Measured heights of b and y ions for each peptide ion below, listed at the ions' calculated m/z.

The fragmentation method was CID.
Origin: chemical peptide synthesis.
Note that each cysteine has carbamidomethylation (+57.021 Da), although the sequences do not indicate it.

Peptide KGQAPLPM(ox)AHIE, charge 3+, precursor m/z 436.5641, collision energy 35
148.060 = 30 <y1>
199.605 = 20 <y3^2>
241.640 = 250 <b5^2>
261.145 = 10 <y2>
298.182 = 150 <b6^2>
346.708 = 20 <b7^2>
357.168 = 1000 <y6^2>
385.219 = 210 <b4>
398.203 = 90 <y3>
413.710 = 20 <y7^2>
420.226 = 30 <b8^2>
462.236 = 40 <y8^2>
469.241 = 30 <y4>
482.272 = 280 <b5>
497.755 = 20 <y9^2>
524.274 = 20 <b10^2>
580.816 = 90 <b11^2>
590.295 = 50 <y11^2>
595.356 = 540 <b6>
616.276 = 40 <y5>
713.329 = 600 <y6>

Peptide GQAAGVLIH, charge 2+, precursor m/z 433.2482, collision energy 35
156.077 = 30 <y1>
186.087 = 520 <b2>
257.124 = 370 <b3>
269.161 = 60 <y2>
328.162 = 280 <b4>
340.708 = 20 <y7^2>
382.245 = 270 <y3>
385.183 = 40 <b5>
404.737 = 30 <y8^2>
481.313 = 90 <y4>
484.251 = 150 <b6>
538.335 = 600 <y5>
597.336 = 40 <b7>
609.372 = 600 <y6>
680.409 = 1000 <y7>
710.420 = 30 <b8>

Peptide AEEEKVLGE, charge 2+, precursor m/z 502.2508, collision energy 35
148.060 = 70 <y1>
201.087 = 490 <b2>
205.082 = 470 <y2>
294.137 = 20 <b5^2>
318.166 = 230 <y3>
330.130 = 130 <b3>
337.690 = 10 <y6^2>
343.671 = 20 <b6^2>
400.213 = 50 <b7^2>
402.211 = 180 <y7^2>
417.234 = 80 <y4>
428.724 = 20 <b8^2>
459.172 = 330 <b4>
466.732 = 160 <y8^2>
545.329 = 160 <y5>
587.267 = 70 <b5>
674.372 = 300 <y6>
686.336 = 330 <b6>
799.420 = 770 <b7>
803.415 = 1000 <y7>
856.441 = 170 <b8>

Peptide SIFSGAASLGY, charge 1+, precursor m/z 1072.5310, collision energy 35
348.192 = 21 <b3>
439.219 = 62 <y4>
492.245 = 21 <b5>
510.256 = 83 <y5>
563.282 = 104 <b6>
581.293 = 62 <y6>
634.320 = 417 <b7>
638.314 = 146 <y7>
721.352 = 458 <b8>
725.346 = 188 <y8>
834.436 = 1000 <b9>
872.415 = 417 <y9>
891.457 = 792 <b10>

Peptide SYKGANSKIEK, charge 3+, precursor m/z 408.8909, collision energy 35
147.113 = 110 <y1>
195.123 = 20 <y3^2>
251.103 = 130 <b2>
254.132 = 20 <b5^2>
259.171 = 30 <y4^2>
276.155 = 40 <y2>
302.687 = 60 <y5^2>
311.153 = 40 <b6^2>
354.669 = 30 <b7^2>
359.708 = 60 <y6^2>
379.198 = 40 <b3>
389.239 = 210 <y3>
395.227 = 50 <y7^2>
418.717 = 20 <b8^2>
423.738 = 440 <y8^2>
436.219 = 20 <b4>
475.259 = 100 <b9^2>
487.785 = 1000 <y9^2>
507.256 = 170 <b5>
517.334 = 60 <y4>
539.780 = 240 <b10^2>
569.317 = 150 <y10^2>
604.366 = 60 <y5>
621.299 = 30 <b6>
708.331 = 40 <b7>
718.409 = 30 <y6>
836.426 = 10 <b8>
846.468 = 50 <y8>

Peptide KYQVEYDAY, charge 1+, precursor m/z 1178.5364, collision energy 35
420.224 = 30 <b3>
519.293 = 100 <b4>
531.209 = 40 <y4>
648.335 = 200 <b5>
759.320 = 10 <y6>
811.398 = 410 <b6>
887.378 = 30 <y7>
926.425 = 1000 <b7>
997.463 = 980 <b8>
1050.442 = 40 <y8>

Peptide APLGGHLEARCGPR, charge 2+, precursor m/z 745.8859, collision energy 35
272.172 = 50 <y2>
329.193 = 80 <y3>
339.203 = 50 <b4>
396.224 = 10 <b5>
423.206 = 30 <y7^2>
479.748 = 50 <y8^2>
489.224 = 200 <y4>
533.283 = 150 <b6>
548.277 = 190 <y9^2>
576.788 = 120 <y10^2>
581.793 = 30 <b11^2>
605.299 = 300 <y11^2>
610.304 = 60 <b12^2>
645.325 = 60 <y5>
646.367 = 210 <b7>
658.830 = 90 <b13^2>
661.841 = 180 <y12^2>
710.367 = 230 <y13^2>
716.362 = 1000 <y6>
775.410 = 430 <b8>
845.405 = 50 <y7>
846.447 = 80 <b9>
958.489 = 70 <y8>
1002.548 = 130 <b10>
1152.569 = 10 <y10>
1162.579 = 40 <b11>
1209.591 = 30 <y11>
1219.600 = 50 <b12>
1316.653 = 60 <b13>
1322.675 = 10 <y12>

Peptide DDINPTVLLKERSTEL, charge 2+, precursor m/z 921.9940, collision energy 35
344.145 = 40 <b3>
449.224 = 10 <y4>
458.188 = 50 <b4>
488.277 = 20 <y8^2>
544.819 = 10 <y9^2>
555.241 = 10 <b5>
594.353 = 30 <y10^2>
605.325 = 270 <y5>
619.835 = 20 <b11^2>
644.877 = 30 <y11^2>
656.289 = 40 <b6>
693.404 = 950 <y12^2>
697.886 = 100 <b12^2>
734.368 = 480 <y6>
741.402 = 150 <b13^2>
750.425 = 480 <y13^2>
755.357 = 150 <b7>
791.925 = 190 <b14^2>
806.967 = 1000 <y14^2>
856.447 = 520 <b15^2>
862.463 = 570 <y7>
864.481 = 820 <y15^2>
868.441 = 230 <b8>
975.547 = 440 <y8>
981.525 = 90 <b9>
1088.631 = 890 <y9>
1109.620 = 10 <b10>
1187.699 = 190 <y10>
1238.663 = 100 <b11>
1288.747 = 120 <y11>
1385.800 = 660 <y12>
1394.764 = 10 <b12>
1481.796 = 10 <b13>
1499.843 = 80 <y13>
1582.844 = 10 <b14>